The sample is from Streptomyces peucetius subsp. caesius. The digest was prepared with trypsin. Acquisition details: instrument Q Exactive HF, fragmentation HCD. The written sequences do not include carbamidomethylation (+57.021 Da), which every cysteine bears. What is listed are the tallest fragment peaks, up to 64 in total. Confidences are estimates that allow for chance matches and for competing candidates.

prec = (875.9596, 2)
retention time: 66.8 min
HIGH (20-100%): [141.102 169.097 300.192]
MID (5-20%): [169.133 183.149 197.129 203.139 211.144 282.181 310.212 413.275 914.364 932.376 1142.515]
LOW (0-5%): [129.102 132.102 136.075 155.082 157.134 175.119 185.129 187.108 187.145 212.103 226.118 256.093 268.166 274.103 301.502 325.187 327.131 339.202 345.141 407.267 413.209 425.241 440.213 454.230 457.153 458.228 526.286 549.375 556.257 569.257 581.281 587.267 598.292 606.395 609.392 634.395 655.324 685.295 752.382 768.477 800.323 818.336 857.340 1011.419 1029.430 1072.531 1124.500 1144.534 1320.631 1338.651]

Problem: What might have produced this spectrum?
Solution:
- DGTALECAGGPLPVLPAL (confident)

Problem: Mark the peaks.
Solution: 132.102 -> y1 | 203.139 -> y2 | 300.192 -> y3 | 413.275 -> y4 | 609.392 -> y6 | 274.103 -> b3 | 345.141 -> b4 | 458.228 -> b5 | 587.267 -> b6 | 818.336 -> b8 | 932.376 -> b10 | 1029.430 -> b11 | 1142.515 -> b12 | 185.129 -> y2-H2O | 282.181 -> y3-H2O | 256.093 -> b3-H2O | 327.131 -> b4-H2O | 440.213 -> b5-H2O | 569.257 -> b6-H2O | 800.323 -> b8-H2O | 857.340 -> b9-H2O | 914.364 -> b10-H2O | 1011.419 -> b11-H2O | 1124.500 -> b12-H2O | 1320.631 -> b14-H2O | 141.102 -> internal-PA-CO | 155.082 -> internal-GP | 169.097 -> internal-PA | 169.133 -> internal-PV-CO | 183.149 -> internal-PL-CO | 197.129 -> internal-PV | 211.144 -> internal-PL | 212.103 -> internal-GGP | 268.166 -> internal-GPL | 310.212 -> internal-LPV | 325.187 -> internal-GGPL | 407.267 -> internal-PLPV

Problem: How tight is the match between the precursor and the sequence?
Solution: A theoretical m/z of 875.9558 puts the error at +4.3 ppm.

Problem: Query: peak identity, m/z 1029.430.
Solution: The peak at m/z 1029.430 is assigned to b11, which represents the first 11 residues (DGTALECAGGP), charge 1+.

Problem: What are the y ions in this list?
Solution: y1, y2, y3, y4 and y6.